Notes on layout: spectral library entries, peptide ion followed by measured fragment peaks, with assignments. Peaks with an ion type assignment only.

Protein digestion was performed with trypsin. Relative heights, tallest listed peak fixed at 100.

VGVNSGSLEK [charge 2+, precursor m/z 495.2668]
#1 72.081 = 100 V immonium
#2 84.045 = 5 E-18 immonium
#3 84.081 = 18 K-17 immonium
#4 86.097 = 64 L/I immonium
#5 102.055 = 8 E immonium
#6 129.102 = 49 a2
#7 130.087 = 9 y1-17
#8 147.113 = 19 y1
#9 157.097 = 20 b2
#10 201.123 = 7 internal SL
#11 256.165 = 6 b3
#12 533.294 = 8 y5
#13 620.327 = 14 y6
#14 734.368 = 26 y7
#15 890.458 = 18 y9
Reliability: 99%

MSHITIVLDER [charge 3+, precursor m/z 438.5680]
#1 110.071 = 18 H immonium
#2 175.119 = 61 y1
#3 304.161 = 100 y2
#4 356.138 = 15 b3
#5 419.188 = 48 y3
#6 532.273 = 64 y4
#7 552.254 = 32 b5-18
#8 570.270 = 24 b5
#9 631.340 = 33 y5
#10 665.344 = 29 b6-18
#11 683.351 = 18 b6
Reliability: 99%

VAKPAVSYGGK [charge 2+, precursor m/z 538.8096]
#1 84.081 = 16 K-17 immonium
#2 129.102 = 100 y1-18
#3 130.086 = 8 y1-17
#4 136.076 = 3 Y immonium
#5 143.118 = 5 a2
#6 147.113 = 18 y1
#7 171.114 = 4 b2
#8 186.124 = 3 y2-18
#9 204.134 = 10 y2
#10 261.155 = 3 y3
#11 389.708 = 6 y8^2
#12 424.218 = 6 y4
#13 453.756 = 11 y9^2
#14 511.252 = 7 y5
#15 778.409 = 48 y8
Reliability: 99%

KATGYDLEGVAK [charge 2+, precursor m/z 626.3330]
#1 101.108 = 8 a1
#2 102.055 = 5 E immonium
#3 129.102 = 100 y1-18
#4 130.086 = 13 y1-17
#5 136.076 = 7 Y immonium
#6 147.113 = 29 y1
#7 171.112 = 3 internal VA
#8 182.128 = 5 b2-18
#9 183.112 = 9 b2-17
#10 200.139 = 23 b2
#11 201.123 = 5 y2-17
#12 218.150 = 28 y2
#13 228.134 = 5 internal GVA
#14 301.187 = 4 b3
#15 374.240 = 18 y4
#16 616.369 = 9 y6
#17 617.328 = 14 precursor-18^2
#18 617.822 = 17 precursor-17^2
#19 636.297 = 4 b6
#20 731.391 = 9 y7
#21 878.424 = 6 b8
#22 894.454 = 7 y8
#23 935.446 = 12 b9
#24 951.476 = 15 y9
#25 1034.508 = 11 b10
#26 1052.525 = 36 y10
#27 1105.555 = 8 b11
#28 1123.562 = 26 y11
Reliability: 99%